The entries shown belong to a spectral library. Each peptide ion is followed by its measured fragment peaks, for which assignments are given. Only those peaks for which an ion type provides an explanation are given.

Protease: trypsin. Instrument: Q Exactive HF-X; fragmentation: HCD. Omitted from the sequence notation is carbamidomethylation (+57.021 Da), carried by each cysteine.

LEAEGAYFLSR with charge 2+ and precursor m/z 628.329
#1 1013.519[100.0] y(9)
#2 215.142[90.8] a(2)
#3 243.138[90.8] b(2)
#4 813.436[70.7] y(7)
#5 942.482[35.5] y(8)
#6 685.378[30.1] y(5)
#7 314.176[24.0] b(3)
#8 522.311[19.8] y(4)
#9 120.083[18.9] imm(F)
#10 201.090[16.0] internal-EA
#11 756.414[14.8] y(6)
#12 136.078[14.5] imm(Y)
#13 1142.561[12.5] y(10)
#14 173.095[12.2] internal-EA-CO
#15 102.057[11.7] imm(E)
#16 262.155[10.3] y(2)
#17 375.239[9.1] y(3)
#18 258.112[8.6] internal-AEG
#19 175.121[7.6] y(1)
#20 1124.552[3.8] y(10)-H2O
#21 924.464[3.7] y(8)-H2O
#22 187.074[3.6] internal-EG
#23 183.079[3.3] internal-EA-H2O
Certainty: near certain, 99%

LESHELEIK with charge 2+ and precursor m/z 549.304
#1 428.238[100.0] y(7)^2+
#2 260.201[99.5] y(2)
#3 215.143[98.9] a(2)
#4 147.115[92.5] y(1)
#5 855.475[90.7] y(7)
#6 129.104[82.8] y(1)-H2O
#7 596.276[74.9] b(5)
#8 838.406[72.5] b(7)
#9 243.137[59.1] b(2)
#10 130.088[52.6] y(1)-NH3
#11 709.365[38.3] b(6)
#12 631.377[36.1] y(5)
#13 483.755[34.1] y(8)-H2O^2+
#14 384.722[28.3] y(6)^2+
#15 467.232[26.5] b(4)
#16 768.438[25.5] y(6)
#17 984.513[25.3] y(8)
#18 492.761[24.4] y(8)^2+
#19 225.101[24.2] internal-SH
#20 110.073[20.6] imm(H)
#21 502.331[19.7] y(4)
#22 540.299[18.6] prec-H2O^2+
#23 354.145[17.5] internal-ESH
#24 102.057[16.8] imm(E)
#25 951.493[13.9] b(8)
#26 820.396[12.5] b(7)-H2O
#27 509.243[12.3] internal-HELE
#28 568.282[11.0] a(5)
#29 389.246[10.9] y(3)
#30 242.190[10.5] y(2)-H2O
#31 439.238[10.2] a(4)
#32 578.262[9.6] b(5)-H2O
#33 371.234[9.3] y(3)-H2O
Certainty: near certain, 99%

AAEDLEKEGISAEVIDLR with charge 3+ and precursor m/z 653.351
#1 288.207[100.0] y(2)
#2 516.322[45.2] y(4)
#3 615.393[45.1] y(5)
#4 143.084[44.2] b(2)
#5 744.439[41.5] y(6)
#6 902.507[40.8] y(8)
#7 115.089[37.2] a(2)
#8 403.236[26.2] y(3)
#9 815.476[22.3] y(7)
#10 943.449[21.6] b(9)
#11 102.057[18.2] imm(E)
#12 159.079[15.3] internal-SA
#13 175.122[14.6] y(1)
#14 201.090[13.1] internal-AE
#15 1072.615[10.8] y(10)
#16 288.126[10.5] internal-SAE
#17 908.484[10.3] y(16)^2+
#18 131.084[10.0] internal-SA-CO
#19 240.138[9.4] internal-EK-H2O
#20 1201.663[8.9] y(11)
#21 843.960[8.7] y(15)^2+
#22 229.121[8.2] internal-DL
#23 272.129[8.1] b(3)
#24 1056.539[7.9] b(10)
#25 173.095[7.8] internal-AE-CO
#26 665.383[7.6] y(12)^2+
#27 245.081[7.4] internal-ED
#28 201.126[7.1] internal-IS
#29 629.288[6.4] b(6)
#30 428.259[6.0] internal-KEGI
#31 316.118[5.5] internal-AED
#32 358.166[5.5] internal-EDL
#33 786.450[5.3] y(14)^2+
#34 258.148[4.9] internal-EK
#35 729.907[4.8] y(13)^2+
#36 899.477[4.6] y(16)-H2O^2+
#37 563.283[4.3] b(11)-H2O^2+
#38 300.159[3.9] internal-EGI
#39 886.434[3.9] b(8)
#40 183.116[3.8] internal-IS-H2O
#41 258.664[3.6] y(4)^2+
#42 672.331[3.3] b(13)^2+
#43 720.898[3.3] y(13)-H2O^2+
Certainty: near certain, 99%

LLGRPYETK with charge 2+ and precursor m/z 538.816
#1 829.468[100.0] b(7)
#2 248.164[94.9] y(2)
#3 129.104[67.8] y(1)-H2O
#4 199.183[65.7] a(2)
#5 850.455[61.8] y(7)
#6 147.115[53.9] y(1)
#7 130.088[31.5] y(1)-NH3
#8 963.542[26.9] y(8)
#9 482.273[25.4] y(8)^2+
#10 930.519[25.2] b(8)
#11 801.475[20.7] a(7)
#12 230.153[19.1] y(2)-H2O
#13 136.078[18.3] imm(Y)
#14 227.179[15.6] b(2)
#15 440.305[15.2] b(4)
#16 637.328[14.5] y(5)
#17 833.428[13.8] y(7)-NH3
#18 832.451[12.9] y(7)-H2O
#19 912.507[10.4] b(8)-H2O
#20 700.421[8.2] b(6)
#21 359.199[7.9] y(3)-H2O
#22 425.731[7.3] y(7)^2+
#23 102.057[7.2] imm(E)
Certainty: near certain, 99%

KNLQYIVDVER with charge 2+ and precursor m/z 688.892
#1 136.078[100.0] imm(Y)
#2 893.485[59.5] y(7)
#3 175.122[53.7] y(1)
#4 1134.633[40.7] y(9)
#5 730.417[40.3] y(6)
#6 1248.676[36.2] y(10)
#7 1021.543[32.7] y(8)
#8 403.236[32.3] y(3)
#9 617.335[25.8] y(5)
#10 102.057[19.6] imm(E)
#11 226.122[18.4] b(2)-NH3
#12 518.263[12.5] y(4)
#13 101.109[11.8] a(1)
#14 339.209[11.6] b(3)-NH3
Certainty: near certain, 99%